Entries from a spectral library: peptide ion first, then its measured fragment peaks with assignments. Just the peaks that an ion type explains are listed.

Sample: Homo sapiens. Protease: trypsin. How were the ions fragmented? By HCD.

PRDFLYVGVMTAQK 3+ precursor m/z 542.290
120.081 396 imm. F
129.103 386 y1-H2O
130.086 88 y1-NH3
136.076 999 imm. Y
147.113 126 y1
235.108 115 DF-CO internal
263.104 93 DF internal
346.210 132 y3
447.257 235 y4
578.298 543 y5
629.342 477 b5
677.366 142 y6
734.390 943 y7
792.406 885 b6
833.457 166 y8
891.483 92 b7
948.501 181 b8
Assignment confidence: 99%

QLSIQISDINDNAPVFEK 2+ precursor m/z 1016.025
197.129 133 PV internal
201.124 92 LS internal
214.156 503 a2
242.151 928 b2
258.147 122 y2-H2O
311.172 186 b3-H2O
329.182 627 b3
424.260 157 b4-H2O
425.241 226 b4-NH3
442.266 231 b4
619.345 999 y5
666.389 165 b6-NH3
690.382 239 y6
1007.014 264 parent-H2O²⁺
1007.523 750 parent-NH3²⁺
1033.499 514 y9
1261.610 206 y11
1348.639 904 y12
1461.727 230 y13
Assignment confidence: 99%